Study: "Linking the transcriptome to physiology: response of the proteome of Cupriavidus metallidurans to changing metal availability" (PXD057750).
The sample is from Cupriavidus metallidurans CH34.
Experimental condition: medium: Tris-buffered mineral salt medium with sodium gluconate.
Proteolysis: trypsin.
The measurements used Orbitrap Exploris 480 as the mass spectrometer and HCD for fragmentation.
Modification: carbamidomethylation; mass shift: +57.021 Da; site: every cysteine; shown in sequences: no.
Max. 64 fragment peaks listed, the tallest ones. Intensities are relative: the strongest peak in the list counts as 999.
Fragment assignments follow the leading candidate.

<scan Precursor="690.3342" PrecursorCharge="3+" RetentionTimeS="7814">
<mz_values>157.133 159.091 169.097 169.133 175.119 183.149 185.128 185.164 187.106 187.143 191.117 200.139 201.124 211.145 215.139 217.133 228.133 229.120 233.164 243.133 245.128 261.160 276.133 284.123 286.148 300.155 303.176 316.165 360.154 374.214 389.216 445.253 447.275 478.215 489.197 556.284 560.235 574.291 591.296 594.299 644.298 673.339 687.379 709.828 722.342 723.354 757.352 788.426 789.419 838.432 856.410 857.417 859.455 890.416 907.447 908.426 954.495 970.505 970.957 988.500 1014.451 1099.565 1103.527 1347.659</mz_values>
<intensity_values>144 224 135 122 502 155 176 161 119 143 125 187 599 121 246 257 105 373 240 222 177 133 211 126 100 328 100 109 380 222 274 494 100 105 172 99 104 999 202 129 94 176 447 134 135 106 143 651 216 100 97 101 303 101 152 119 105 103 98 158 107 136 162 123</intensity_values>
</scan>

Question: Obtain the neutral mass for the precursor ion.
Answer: 2067.981 Da, found by subtracting 1.00728 from the m/z and multiplying the difference by 3.

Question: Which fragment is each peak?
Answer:
175.119,y(1)
187.143,int(TL-28)
215.139,int(TL)
217.133,int(PF-28)
233.164,a(2)
243.133,int(LE)
245.128,int(PF)
261.160,b(2)
276.133,int(FQ)
286.148,y(2)-17
303.176,y(2)
360.154,int(PFD)
374.214,y(3)
389.216,b(3)
445.253,y(4)
478.215,int(FQMA)
489.197,int(PFDE)
556.284,y(5)-18
560.235,int(PFDEA)
574.291,y(5)
591.296,b(5)
687.379,y(6)
722.342,b(6)
788.426,y(7)
859.455,y(8)
970.505,y(9)-18
988.500,y(9)
1103.527,y(10)
1347.659,y(12)

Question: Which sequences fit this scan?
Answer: IFQMAMPFDEATLEAAQR (99%)

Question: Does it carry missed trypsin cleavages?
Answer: No missed cleavages.

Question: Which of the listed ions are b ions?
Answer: b2, b3, b5 and b6.

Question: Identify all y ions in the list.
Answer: y1, y2, y3, y4, y5, y6, y7, y8, y9, y10 and y12.